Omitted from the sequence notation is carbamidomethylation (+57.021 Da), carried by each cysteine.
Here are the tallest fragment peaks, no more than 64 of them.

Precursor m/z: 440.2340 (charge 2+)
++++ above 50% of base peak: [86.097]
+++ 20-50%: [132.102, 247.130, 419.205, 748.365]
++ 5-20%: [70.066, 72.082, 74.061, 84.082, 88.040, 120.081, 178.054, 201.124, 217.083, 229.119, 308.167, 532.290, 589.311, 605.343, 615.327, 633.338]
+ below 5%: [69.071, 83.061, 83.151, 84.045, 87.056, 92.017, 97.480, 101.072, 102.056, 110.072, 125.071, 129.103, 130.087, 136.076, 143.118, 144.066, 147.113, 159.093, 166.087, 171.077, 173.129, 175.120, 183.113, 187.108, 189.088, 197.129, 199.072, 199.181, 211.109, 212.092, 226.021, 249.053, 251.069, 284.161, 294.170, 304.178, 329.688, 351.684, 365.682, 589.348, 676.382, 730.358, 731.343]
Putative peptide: RFDLTDI - probable, 95%
Calculated monoisotopic mass: 878.4498 Da
Explained intensity: 73%
Backbone bonds with an ion: 5 of 6
Precursor neutral mass: 878.453 Da
Cleavage: one end was not made by the enzyme
Ions assigned: {"74.061": "imm(T)", "86.097": "imm(L/I)", "88.040": "imm(D)", "120.081": "imm(F)", "132.102": "y1", "189.088": "internal-TD-CO", "199.072": "internal-TD-H2O", "217.083": "internal-TD", "229.119": "y2-H2O", "247.130": "y2", "304.178": "b2", "308.167": "b5-H2O^2", "365.682": "b6-H2O^2", "419.205": "b3", "532.290": "b4", "605.343": "a5", "615.327": "b5-H2O", "633.338": "b5", "730.358": "b6-H2O", "731.343": "b6-NH3", "748.365": "b6"}

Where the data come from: The sample was digested using trypsin. Measured on Q Exactive (HCD).